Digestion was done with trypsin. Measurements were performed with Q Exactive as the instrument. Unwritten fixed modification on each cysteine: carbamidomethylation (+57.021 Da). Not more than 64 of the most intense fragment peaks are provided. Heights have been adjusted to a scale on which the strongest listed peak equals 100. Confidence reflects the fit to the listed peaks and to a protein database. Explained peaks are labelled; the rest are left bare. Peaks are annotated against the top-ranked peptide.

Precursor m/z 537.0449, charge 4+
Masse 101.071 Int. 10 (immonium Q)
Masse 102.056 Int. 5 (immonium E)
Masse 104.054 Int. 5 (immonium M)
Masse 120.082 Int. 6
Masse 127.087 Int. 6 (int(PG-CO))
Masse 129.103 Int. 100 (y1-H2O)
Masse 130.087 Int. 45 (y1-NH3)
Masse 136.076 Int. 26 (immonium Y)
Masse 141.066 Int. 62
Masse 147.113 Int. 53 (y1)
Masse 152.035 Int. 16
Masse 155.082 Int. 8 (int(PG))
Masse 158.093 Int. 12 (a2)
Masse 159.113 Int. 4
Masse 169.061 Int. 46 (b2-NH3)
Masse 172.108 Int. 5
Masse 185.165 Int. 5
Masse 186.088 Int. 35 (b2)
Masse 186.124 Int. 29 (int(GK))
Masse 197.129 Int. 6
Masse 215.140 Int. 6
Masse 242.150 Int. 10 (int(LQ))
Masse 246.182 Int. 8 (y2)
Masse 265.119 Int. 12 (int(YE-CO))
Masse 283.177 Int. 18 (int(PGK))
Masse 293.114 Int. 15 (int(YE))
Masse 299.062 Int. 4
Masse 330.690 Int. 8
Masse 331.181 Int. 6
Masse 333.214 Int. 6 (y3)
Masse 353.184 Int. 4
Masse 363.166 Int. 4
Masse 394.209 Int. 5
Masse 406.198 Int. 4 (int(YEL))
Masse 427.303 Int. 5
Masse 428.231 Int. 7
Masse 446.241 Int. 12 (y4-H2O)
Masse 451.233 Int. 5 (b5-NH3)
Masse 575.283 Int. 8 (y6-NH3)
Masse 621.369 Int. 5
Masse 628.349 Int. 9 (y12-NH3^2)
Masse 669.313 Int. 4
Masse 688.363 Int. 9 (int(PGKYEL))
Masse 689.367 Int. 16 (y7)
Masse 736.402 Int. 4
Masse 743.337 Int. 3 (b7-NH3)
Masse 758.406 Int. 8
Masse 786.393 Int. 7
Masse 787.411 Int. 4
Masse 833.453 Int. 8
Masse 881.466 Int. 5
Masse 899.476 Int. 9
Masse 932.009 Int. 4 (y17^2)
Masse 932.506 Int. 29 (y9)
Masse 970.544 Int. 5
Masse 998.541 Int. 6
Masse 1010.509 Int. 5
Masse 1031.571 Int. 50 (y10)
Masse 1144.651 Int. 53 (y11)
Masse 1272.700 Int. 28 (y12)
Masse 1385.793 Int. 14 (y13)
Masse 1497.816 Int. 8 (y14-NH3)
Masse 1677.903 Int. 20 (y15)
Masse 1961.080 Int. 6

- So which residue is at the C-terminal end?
  K = lysine.

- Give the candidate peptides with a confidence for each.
  ANPGKYELQLVSRPAGMSVK - 0.99

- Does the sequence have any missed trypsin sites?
  1, after K5.

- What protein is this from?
  DUF4105 domain-containing protein (TPHV1_310011, A0A0B7GXR2, Treponema phagedenis), residues 115 to 134.

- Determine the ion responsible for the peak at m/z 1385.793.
  That peak, m/z 1385.793, is y13: the last 13 residues (LQLVSRPAGMSVK), charge 1+.

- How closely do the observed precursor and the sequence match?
  Calculation gives m/z 537.0426, hence an error of +4.3 ppm.